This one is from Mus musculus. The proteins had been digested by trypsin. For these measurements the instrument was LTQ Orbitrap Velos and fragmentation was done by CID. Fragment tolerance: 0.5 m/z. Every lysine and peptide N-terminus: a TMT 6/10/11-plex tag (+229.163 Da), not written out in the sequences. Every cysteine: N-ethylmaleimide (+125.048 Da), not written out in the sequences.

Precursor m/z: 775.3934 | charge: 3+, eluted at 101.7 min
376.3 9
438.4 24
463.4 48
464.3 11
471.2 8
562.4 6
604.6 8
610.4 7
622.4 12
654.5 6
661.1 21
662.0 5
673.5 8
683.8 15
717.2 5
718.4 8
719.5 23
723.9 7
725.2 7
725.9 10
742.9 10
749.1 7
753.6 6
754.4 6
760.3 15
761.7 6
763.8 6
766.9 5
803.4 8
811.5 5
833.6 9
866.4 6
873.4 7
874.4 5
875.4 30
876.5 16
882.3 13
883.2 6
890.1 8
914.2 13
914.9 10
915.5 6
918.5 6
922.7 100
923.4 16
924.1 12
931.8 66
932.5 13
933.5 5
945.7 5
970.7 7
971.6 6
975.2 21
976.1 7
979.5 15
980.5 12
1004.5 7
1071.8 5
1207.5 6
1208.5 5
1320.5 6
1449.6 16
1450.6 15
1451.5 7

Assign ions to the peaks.
y1 (376.3); y6(2+) (438.4); y2 (463.4); y2 13C (464.3); y3 (562.4); b8(2+) (661.1); y9(2+) (673.5); y5-H2O (760.3); b5 (866.4); y6 (875.4); y6 13C (876.5); b12(2+) (882.3); b13-H2O(2+) (922.7); b13(2+) (931.8); b14(2+) (975.2); b6 (979.5); b6 13C (980.5); y7 (1004.5); b7 (1207.5); b7 13C (1208.5); b8 (1320.5); b9 (1449.6); b9 13C (1450.6)

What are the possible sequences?
EDFMNICIEPDTVSK
Certainty: very high

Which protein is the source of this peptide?
Acylglycerol kinase, mitochondrial (Agk, Q9ESW4), residues 327 to 341.